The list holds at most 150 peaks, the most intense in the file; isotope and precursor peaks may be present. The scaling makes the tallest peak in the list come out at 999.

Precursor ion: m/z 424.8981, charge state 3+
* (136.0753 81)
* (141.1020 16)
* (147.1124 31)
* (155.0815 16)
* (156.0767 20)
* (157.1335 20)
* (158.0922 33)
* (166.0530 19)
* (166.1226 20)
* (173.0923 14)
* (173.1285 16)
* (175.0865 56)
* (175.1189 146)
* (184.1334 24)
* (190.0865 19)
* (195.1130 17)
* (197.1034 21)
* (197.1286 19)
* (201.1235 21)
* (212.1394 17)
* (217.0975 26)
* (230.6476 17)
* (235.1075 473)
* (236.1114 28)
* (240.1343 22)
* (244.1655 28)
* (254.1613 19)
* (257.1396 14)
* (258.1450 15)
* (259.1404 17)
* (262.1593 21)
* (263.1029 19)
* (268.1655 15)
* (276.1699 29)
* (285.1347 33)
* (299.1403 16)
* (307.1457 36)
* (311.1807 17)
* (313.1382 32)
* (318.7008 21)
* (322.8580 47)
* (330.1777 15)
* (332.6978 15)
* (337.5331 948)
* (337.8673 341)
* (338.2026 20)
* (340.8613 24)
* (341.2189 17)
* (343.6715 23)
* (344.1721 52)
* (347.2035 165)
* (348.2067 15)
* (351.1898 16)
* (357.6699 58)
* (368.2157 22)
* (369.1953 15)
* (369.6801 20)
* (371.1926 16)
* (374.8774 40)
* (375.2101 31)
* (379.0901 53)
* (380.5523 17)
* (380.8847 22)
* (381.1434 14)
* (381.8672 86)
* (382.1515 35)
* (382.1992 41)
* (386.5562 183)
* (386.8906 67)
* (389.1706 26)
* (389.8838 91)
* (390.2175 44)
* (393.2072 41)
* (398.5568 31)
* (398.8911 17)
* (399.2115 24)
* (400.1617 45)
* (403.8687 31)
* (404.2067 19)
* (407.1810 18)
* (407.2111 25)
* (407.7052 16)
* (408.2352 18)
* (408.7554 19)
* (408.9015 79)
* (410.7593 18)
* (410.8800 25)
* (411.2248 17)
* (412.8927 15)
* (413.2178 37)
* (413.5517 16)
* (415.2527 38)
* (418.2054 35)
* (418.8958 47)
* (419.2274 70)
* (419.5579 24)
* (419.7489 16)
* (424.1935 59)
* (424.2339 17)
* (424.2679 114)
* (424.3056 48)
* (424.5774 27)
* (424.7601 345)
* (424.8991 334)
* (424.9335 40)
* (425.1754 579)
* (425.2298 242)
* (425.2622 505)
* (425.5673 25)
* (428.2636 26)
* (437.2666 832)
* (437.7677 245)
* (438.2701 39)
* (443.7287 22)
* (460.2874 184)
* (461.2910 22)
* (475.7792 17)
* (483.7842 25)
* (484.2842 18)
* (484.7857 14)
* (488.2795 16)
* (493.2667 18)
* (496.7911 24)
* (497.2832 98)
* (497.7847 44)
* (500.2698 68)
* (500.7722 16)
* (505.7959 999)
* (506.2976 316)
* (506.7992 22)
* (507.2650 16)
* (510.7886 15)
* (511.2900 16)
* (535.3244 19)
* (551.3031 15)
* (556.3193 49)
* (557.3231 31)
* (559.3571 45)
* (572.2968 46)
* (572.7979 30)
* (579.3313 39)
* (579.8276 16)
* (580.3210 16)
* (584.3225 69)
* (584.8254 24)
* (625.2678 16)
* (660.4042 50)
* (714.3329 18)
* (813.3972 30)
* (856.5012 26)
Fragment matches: 155.0815 [int(AT-H2O)], 158.0922 [y1-NH3], 173.0923 [int(AT)], 173.1285 [int(TV-CO)], 175.1189 [y1], 201.1235 [int(TV)], 230.6476 [y4++], 235.1075 [a2], 236.1114 [a2 isotope], 257.1396 [int(FH-CO)], 259.1404 [y2-NH3], 263.1029 [b2], 276.1699 [y2], 285.1347 [int(FH)], 307.1457 [b5++], 330.1777 [y3-NH3], 337.5331 [y9+++], 337.8673 [y9+++ isotope], 338.2026 [y9+++ 2nd isotope], 347.2035 [y3], 348.2067 [y3 isotope], 351.1898 [int(HGR)], 357.6699 [b6++], 382.1515 [b3-H2O], 386.5562 [y10+++], 386.8906 [y10+++ isotope], 400.1617 [b3], 408.7554 [y7++], 418.8958 [precursor-H2O+++], 419.2274 [precursor-NH3+++], 419.5579 [precursor-NH3+++ isotope], 424.8991 [precursor+++], 425.2298 [precursor+++ isotope], 425.5673 [precursor+++ 2nd isotope], 428.2636 [y8-H2O++], 437.2666 [y8++], 437.7677 [y8++ isotope], 438.2701 [y8++ 2nd isotope], 460.2874 [y4], 461.2910 [y4 isotope], 496.7911 [y9-H2O++], 497.2832 [y9-NH3++], 497.7847 [y9-NH3++ isotope], 505.7959 [y9++], 506.2976 [y9++ isotope], 506.7992 [y9++ 2nd isotope], 559.3571 [y5], 579.3313 [y10++], 579.8276 [y10++ isotope], 660.4042 [y6], 714.3329 [b6], 813.3972 [b7], 856.5012 [y8-NH3]
Top candidate: DFHGRTVIATR
Conf.: 99%
Modified residues: none | Monoisotopic mass: 1271.6735 Da | Cleavages seen: 10 of 10 | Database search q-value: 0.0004 | Taxon: Homo sapiens

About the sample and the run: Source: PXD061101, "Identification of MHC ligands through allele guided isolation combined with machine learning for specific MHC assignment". Sample species: Homo sapiens. Protease digestion: not performed. How were the spectra acquired? On Q Exactive, using HCD.